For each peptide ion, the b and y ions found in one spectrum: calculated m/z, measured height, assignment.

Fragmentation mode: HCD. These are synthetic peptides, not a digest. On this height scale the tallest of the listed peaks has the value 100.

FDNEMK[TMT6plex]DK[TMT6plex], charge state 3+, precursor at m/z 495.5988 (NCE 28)
263.10 31 b2
376.28 35 y1
377.15 8 b3
424.78 71 y3(2+)
490.30 100 y4(2+)
491.30 71 y2
506.19 10 b4
554.83 34 y5(2+)
611.85 84 y6(2+)
669.36 53 y7(2+)

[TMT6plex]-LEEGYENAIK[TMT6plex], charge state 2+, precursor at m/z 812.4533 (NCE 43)
343.25 59 b1
376.28 100 y1
472.30 62 b2
489.36 36 y2
560.40 24 y3
601.34 37 b3
658.36 38 b4
674.44 21 y4
803.48 12 y5
821.42 24 b5
950.47 29 b6
966.55 5 y6
1023.57 9 y7
1064.51 34 b7
1135.55 26 b8
1152.61 5 y8
1248.63 9 b9
1281.65 6 y9

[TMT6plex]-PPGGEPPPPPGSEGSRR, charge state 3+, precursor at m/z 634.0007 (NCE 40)
175.12 16 y1
238.14 2 y4(2+)
327.22 1 b1
423.21 3 y8(2+)
471.74 8 y9(2+)
475.27 2 y4
481.30 6 b3
520.27 7 y10(2+)
538.32 13 b4
568.79 4 y11(2+)
617.32 3 y12(2+)
667.36 100 b5
748.37 1 y7
764.41 7 b6
787.39 3 y16(2+)
845.42 9 y8
942.48 11 y9
1039.53 7 y10
1136.58 2 y11

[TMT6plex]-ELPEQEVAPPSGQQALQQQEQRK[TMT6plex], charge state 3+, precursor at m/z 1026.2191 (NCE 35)
330.72 5 y3(2+)
359.21 33 b1
376.28 6 y1
472.30 44 b2
569.35 2 b3
587.33 3 y7(2+)
643.87 2 y8(2+)
660.44 5 y3
679.39 3 y9(2+)
698.39 14 b4
743.42 3 y10(2+)
789.48 3 y4
807.45 2 y11(2+)
826.45 9 b5
835.96 5 y12(2+)
879.48 3 y13(2+)
917.54 3 y5
928.00 12 y14(2+)
955.49 31 b6
976.53 100 y15(2+)
1012.05 22 y16(2+)
1045.60 5 y6
1054.56 27 b7
1061.58 6 y17(2+)
1125.60 48 b8
1126.10 3 y18(2+)
1173.65 8 y7
1190.13 5 y19(2+)
1286.74 6 y8
1303.18 17 y21(2+)
1357.77 6 y9
1359.72 3 y22(2+)
1485.83 3 y10
1670.91 2 y12
1757.95 2 y13
1855.00 5 y14
1952.05 6 y15

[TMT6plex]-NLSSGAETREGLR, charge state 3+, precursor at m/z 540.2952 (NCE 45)
175.12 96 y1
288.20 5 y2
315.69 4 y5(2+)
344.21 100 b1
345.22 51 y3
366.21 49 y6(2+)
430.73 2 y7(2+)
457.30 48 b2
466.25 1 y8(2+)
474.27 37 y4
494.76 3 y9(2+)
544.33 28 b3
573.31 5 b9(2+)
581.79 7 y11(2+)
630.37 2 y5
631.36 19 b4
637.83 3 b10(2+)
638.34 8 y12(2+)
666.34 7 b11(2+)
688.38 55 b5
722.88 5 b12(2+)
731.42 20 y6
759.42 22 b6
860.46 6 y7
888.46 12 b7
989.51 5 b8
1075.55 4 y10
1162.58 3 y11
1275.67 1 y12

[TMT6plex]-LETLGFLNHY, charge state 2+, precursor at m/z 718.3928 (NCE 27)
182.08 1 y1
319.14 36 y2
343.25 3 b1
433.18 15 y3
472.30 5 b2
546.27 5 y4
573.34 4 b3
627.86 54 b9(2+)
686.43 9 b4
693.34 2 y5
743.45 13 b5
750.36 5 y6
890.52 37 b6
964.49 3 y8
1003.60 43 b7
1093.53 3 y9
1117.65 100 b8

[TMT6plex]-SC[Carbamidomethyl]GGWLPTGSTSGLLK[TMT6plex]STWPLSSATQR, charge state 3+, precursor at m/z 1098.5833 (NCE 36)
159.09 6 immonium W
175.12 27 y1
303.18 7 y2
317.20 15 b1
404.23 5 y3
475.26 4 y4
477.23 12 b2
534.25 8 b3
562.29 8 y5
591.28 26 b4
649.33 13 y6
762.41 6 y7
777.36 75 b5
795.94 12 y12(2+)
852.49 11 y13(2+)
859.46 67 y8
890.44 100 b6
909.03 4 y14(2+)
937.54 9 y15(2+)
981.05 8 y16(2+)
1031.06 19 b16(2+)
1031.58 35 y17(2+)
1045.54 27 y9
1074.58 10 b17(2+)
1075.09 19 y18(2+)
1088.54 11 b8
1103.61 15 y19(2+)
1125.10 12 b18(2+)
1146.59 16 y10
1154.13 5 y20(2+)
1202.66 57 y21(2+)
1218.14 12 b19(2+)
1232.59 5 b10
1233.62 39 y11
1259.20 9 y22(2+)
1323.21 4 b21(2+)
1352.24 3 y23(2+)
1409.26 3 y25(2+)
1410.24 4 b23(2+)
1477.69 3 b13
1560.32 6 b26(2+)
1590.88 10 y12
1703.96 6 y13

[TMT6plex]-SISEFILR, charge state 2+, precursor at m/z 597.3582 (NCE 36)
175.12 89 y1
288.20 11 y2
317.20 15 b1
401.29 4 y3
430.29 14 b2
517.32 12 b3
548.36 19 y4
646.36 74 b4
677.40 4 y5
764.43 19 y6
793.43 100 b5
877.51 12 y7
906.51 59 b6
1019.60 16 b7

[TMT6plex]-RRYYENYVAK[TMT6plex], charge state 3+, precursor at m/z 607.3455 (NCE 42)
271.69 7 b2(2+)
353.22 2 b3(2+)
376.28 40 y1
386.27 6 b1
412.25 12 y5(2+)
434.75 5 b4(2+)
447.31 100 y2
476.77 23 y6(2+)
499.27 18 b5(2+)
546.38 43 y3
556.30 24 b6(2+)
637.83 17 b7(2+)
687.36 9 b8(2+)
709.44 16 y4
717.88 4 y9(2+)
722.88 5 b9(2+)
952.53 5 y6
1115.59 2 y7

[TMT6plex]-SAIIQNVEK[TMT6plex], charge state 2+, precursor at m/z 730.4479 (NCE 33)
317.20 31 b1
376.28 59 y1
388.24 66 b2
501.32 100 b3
505.32 43 y2
604.39 20 y3
614.41 60 b4
718.43 49 y4
742.47 39 b5
846.49 57 y5
856.51 35 b6
955.58 26 b7
959.57 67 y6
1072.66 26 y7
1084.62 29 b8
1143.69 20 y8

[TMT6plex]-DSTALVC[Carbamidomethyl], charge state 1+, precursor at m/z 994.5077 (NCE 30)
179.05 3 y1
278.12 2 y2
345.20 18 b1
432.23 11 b2
533.28 24 b3
604.31 68 b4
717.40 100 b5
816.47 64 b6

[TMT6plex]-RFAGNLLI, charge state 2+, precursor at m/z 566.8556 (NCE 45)
132.10 12 y1
245.19 14 y2
331.20 3 b4(2+)
386.27 7 b1
388.22 100 b5(2+)
444.77 59 b6(2+)
501.31 21 b7(2+)
661.40 4 b4
747.44 9 y7
775.44 66 b5
888.53 27 b6
1001.61 4 b7

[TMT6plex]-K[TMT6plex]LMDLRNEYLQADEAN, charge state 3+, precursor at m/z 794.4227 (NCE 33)
133.06 80 y1
204.10 40 y2
294.22 8 b1(2+)
350.76 8 b2(2+)
416.28 4 b3(2+)
473.79 76 b4(2+)
587.43 12 b1
608.39 8 b6(2+)
665.41 8 b7(2+)
700.51 4 b2
729.93 32 b8(2+)
811.46 40 b9(2+)
868.00 52 b10(2+)
932.03 84 b11(2+)
946.58 40 b4
967.55 20 b12(2+)
1025.06 100 b13(2+)
1089.59 60 b14(2+)
1125.10 16 b15(2+)

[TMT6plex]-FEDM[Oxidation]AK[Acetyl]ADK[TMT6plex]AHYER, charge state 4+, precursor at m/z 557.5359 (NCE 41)
175.12 31 y1
302.65 7 y4(2+)
304.16 6 y2
338.16 2 y5(2+)
344.86 3 y6(3+)
377.24 22 b1
383.21 2 y7(3+)
406.89 3 y8(3+)
463.59 4 y9(3+)
467.22 18 y3
487.27 3 y10(3+)
506.28 26 b2
516.79 40 y6(2+)
574.31 23 y7(2+)
604.28 12 y4
609.83 82 y8(2+)
621.31 100 b3
675.32 8 y5
694.88 24 y9(2+)
730.40 12 y10(2+)
768.34 8 b4
839.38 3 b5